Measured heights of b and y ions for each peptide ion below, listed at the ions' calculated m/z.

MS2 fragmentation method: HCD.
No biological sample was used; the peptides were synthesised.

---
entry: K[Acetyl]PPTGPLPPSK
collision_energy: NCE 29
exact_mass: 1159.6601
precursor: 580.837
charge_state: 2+
mz_values: [147.113, 268.166, 331.198, 365.218, 415.742, 428.250, 447.258, 466.266, 495.785, 523.287, 638.387, 695.409, 733.424, 796.456, 830.477, 893.509, 990.562, 1014.562]
intensity_values: [40, 180, 70, 30, 20, 390, 230, 60, 999, 30, 40, 120, 210, 70, 30, 879, 190, 10]
label: ["y1", "b2", "y3", "b3", "b8^2", "y4", "y9^2", "b4", "y10^2", "b5", "y6", "y7", "b7", "y8", "b8", "y9", "y10", "b10"]

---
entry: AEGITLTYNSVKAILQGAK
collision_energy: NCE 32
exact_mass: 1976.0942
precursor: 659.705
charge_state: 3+
mz_values: [147.113, 201.087, 218.150, 258.108, 275.171, 371.193, 403.230, 472.240, 516.314, 564.840, 629.398, 646.372, 696.896, 700.435, 753.438, 803.962, 828.530, 860.504, 889.015, 927.599, 953.536, 1014.631, 1128.674, 1291.737, 1392.785]
intensity_values: [50, 440, 20, 490, 90, 60, 60, 10, 110, 70, 50, 180, 509, 130, 310, 999, 130, 70, 500, 50, 10, 90, 100, 50, 50]
label: ["y1", "b2", "y2", "b3", "y3", "b4", "y4", "b5", "y5", "y11^2", "y6", "y12^2", "y13^2", "y7", "y14^2", "y15^2", "y8", "y16^2", "y17^2", "y9", "y18^2", "y10", "y11", "y12", "y13"]

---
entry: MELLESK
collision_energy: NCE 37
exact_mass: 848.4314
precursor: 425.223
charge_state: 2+
mz_values: [147.113, 234.145, 261.090, 363.187, 374.174, 476.271, 589.356, 718.398]
intensity_values: [280, 999, 400, 290, 60, 310, 230, 120]
label: ["y1", "y2", "b2", "y3", "b3", "y4", "y5", "y6"]

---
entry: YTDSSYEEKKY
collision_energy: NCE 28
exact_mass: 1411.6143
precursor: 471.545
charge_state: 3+
mz_values: [182.081, 265.118, 284.160, 310.176, 380.145, 430.213, 438.271, 473.729, 517.245, 567.314, 574.759, 616.278, 625.283, 696.356, 859.420, 946.452, 1033.484, 1148.511]
intensity_values: [80, 130, 20, 80, 20, 40, 70, 90, 310, 60, 819, 140, 999, 120, 100, 80, 90, 10]
label: ["y1", "b2", "y4^2", "y2", "b3", "y6^2", "y3", "y7^2", "y8^2", "y4", "y9^2", "b10^2", "y10^2", "y5", "y6", "y7", "y8", "y9"]

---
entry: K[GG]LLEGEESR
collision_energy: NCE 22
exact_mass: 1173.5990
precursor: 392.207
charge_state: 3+
mz_values: [175.119, 196.100, 235.160, 260.622, 262.151, 289.132, 299.682, 328.192, 353.654, 356.229, 391.194, 392.714, 410.196, 469.313, 520.236, 577.258, 598.356, 655.377, 706.300, 784.420, 819.384]
intensity_values: [50, 10, 30, 20, 330, 100, 50, 20, 60, 739, 659, 10, 80, 639, 160, 999, 170, 180, 659, 70, 50]
label: ["y1", "y3^2", "b3^2", "y4^2", "y2", "y5^2", "b4^2", "b5^2", "y6^2", "b2", "y3", "b6^2", "y7^2", "b3", "y4", "y5", "b4", "b5", "y6", "b6", "y7"]

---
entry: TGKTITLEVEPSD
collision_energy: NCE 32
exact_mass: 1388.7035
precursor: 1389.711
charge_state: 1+
mz_values: [221.077, 287.171, 318.130, 388.219, 501.303, 602.351, 715.435, 844.477, 943.546, 1072.589]
intensity_values: [170, 410, 559, 869, 999, 749, 839, 929, 699, 809]
label: ["y2", "b3", "y3", "b4", "b5", "b6", "b7", "b8", "b9", "b10"]

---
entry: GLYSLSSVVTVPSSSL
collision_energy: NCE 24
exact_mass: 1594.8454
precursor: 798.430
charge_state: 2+
mz_values: [132.102, 219.134, 306.166, 334.176, 393.198, 421.208, 490.251, 534.292, 589.319, 621.324, 690.367, 789.435, 807.425, 888.504, 906.493, 975.536, 1007.541, 1062.568, 1106.609]
intensity_values: [20, 50, 30, 10, 20, 20, 999, 20, 80, 20, 70, 150, 40, 60, 50, 10, 20, 20, 30]
label: ["y1", "y2", "y3", "b3", "y4", "b4", "y5", "b5", "y6", "b6", "y7", "y8", "b8", "y9", "b9", "y10", "b10", "y11", "b11"]

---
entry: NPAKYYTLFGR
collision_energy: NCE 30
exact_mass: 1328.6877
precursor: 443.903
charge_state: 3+
mz_values: [175.119, 190.108, 232.140, 246.650, 379.209, 411.235, 419.708, 492.293, 574.298, 593.341, 608.330, 737.362, 756.404, 838.409, 919.467, 951.493]
intensity_values: [130, 30, 200, 20, 999, 80, 40, 569, 100, 370, 10, 70, 60, 90, 30, 10]
label: ["y1", "y3^2", "y2", "y4^2", "y3", "b4", "b7^2", "y4", "b5", "y5", "y10^2", "b6", "y6", "b7", "y7", "b8"]